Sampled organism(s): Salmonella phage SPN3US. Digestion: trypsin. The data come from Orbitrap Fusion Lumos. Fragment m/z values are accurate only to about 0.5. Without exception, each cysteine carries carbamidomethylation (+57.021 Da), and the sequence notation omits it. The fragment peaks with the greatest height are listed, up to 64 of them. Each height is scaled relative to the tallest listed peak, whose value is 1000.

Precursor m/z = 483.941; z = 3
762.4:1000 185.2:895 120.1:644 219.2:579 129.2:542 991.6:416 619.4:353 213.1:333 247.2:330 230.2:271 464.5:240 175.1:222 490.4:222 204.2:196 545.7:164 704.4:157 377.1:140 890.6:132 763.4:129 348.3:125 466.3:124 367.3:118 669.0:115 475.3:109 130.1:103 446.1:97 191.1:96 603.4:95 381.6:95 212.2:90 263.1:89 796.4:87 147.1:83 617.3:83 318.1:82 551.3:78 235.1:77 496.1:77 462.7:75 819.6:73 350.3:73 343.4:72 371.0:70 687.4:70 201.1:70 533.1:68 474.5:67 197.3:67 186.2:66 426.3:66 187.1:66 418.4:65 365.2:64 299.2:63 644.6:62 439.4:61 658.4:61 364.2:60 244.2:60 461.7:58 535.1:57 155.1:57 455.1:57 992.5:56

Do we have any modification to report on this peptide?
None.

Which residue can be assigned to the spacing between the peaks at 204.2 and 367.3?
Observed difference: 163.1. Matching residue: tyrosine (Y). Residue mass: 163.1.

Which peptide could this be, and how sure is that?
IVFVTKPNSPYGK
Est. probability: 0.99

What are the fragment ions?
120.1 is imm. F | 129.2 is y1-H2O | 147.1 is y1 | 185.2 is a2 | 204.2 is y2 | 213.1 is b2 | 367.3 is y3 | 381.6 is y7^2 | 446.1 is y8^2 | 464.5 is y4 | 545.7 is y10^2 | 551.3 is y5 | 619.4 is y11^2 | 669.0 is y12^2 | 762.4 is y7 | 763.4 is y7 iso1 | 890.6 is y8 | 991.6 is y9 | 992.5 is y9 iso1

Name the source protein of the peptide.
Putative GNAT family acetyltransferase (SPN3US_0095, G5DEI8), residues 3 to 15.

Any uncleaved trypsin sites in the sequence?
Zero.

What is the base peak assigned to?
Peak at m/z 762.4, assigned y7: the last 7 residues (PNSPYGK), charge 1+.

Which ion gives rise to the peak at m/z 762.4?
The ion observed at m/z 762.4 is y7. It represents the last 7 residues (PNSPYGK), charge 1+.